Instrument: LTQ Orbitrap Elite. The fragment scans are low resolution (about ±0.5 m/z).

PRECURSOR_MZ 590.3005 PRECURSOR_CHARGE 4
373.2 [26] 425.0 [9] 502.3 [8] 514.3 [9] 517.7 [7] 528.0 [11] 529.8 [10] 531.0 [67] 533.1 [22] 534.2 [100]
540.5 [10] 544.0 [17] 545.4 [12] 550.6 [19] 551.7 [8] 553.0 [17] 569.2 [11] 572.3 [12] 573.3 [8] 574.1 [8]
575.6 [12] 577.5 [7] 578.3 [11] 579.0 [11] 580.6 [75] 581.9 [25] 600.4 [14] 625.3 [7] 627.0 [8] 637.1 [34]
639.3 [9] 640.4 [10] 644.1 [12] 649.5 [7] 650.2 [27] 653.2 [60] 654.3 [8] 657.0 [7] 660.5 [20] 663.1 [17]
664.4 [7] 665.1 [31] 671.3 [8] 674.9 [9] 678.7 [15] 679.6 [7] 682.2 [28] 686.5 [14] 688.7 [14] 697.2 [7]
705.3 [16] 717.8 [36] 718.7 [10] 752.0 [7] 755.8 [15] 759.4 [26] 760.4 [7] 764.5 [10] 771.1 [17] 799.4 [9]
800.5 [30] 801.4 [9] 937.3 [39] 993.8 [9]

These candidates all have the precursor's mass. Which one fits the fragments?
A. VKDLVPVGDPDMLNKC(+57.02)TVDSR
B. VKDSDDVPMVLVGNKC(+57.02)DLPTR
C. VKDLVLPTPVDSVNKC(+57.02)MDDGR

B, namely VKDSDDVPMVLVGNKC(+57.02)DLPTR. Matched fragment ions of the b and y series: 5 for A, 24 for B and 2 for C.

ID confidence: 99%
Labelled peaks: [(373.2, "y3"), (502.3, "y8^2+"), (531.0, "y9^2+"), (580.6, "y10^2+"), (637.1, "y11^2+"), (686.5, "y12^2+"), (752.0, "y13^2+"), (800.5, "y14^2+"), (534.2, "y14^3+"), (545.4, "b5"), (759.4, "b7"), (544.0, "b10^2+"), (600.4, "b11^2+"), (650.2, "b12^2+"), (678.7, "b13^2+"), (799.4, "b15^2+"), (937.3, "b17^2+"), (993.8, "b18^2+"), (760.4, "b7 13C")]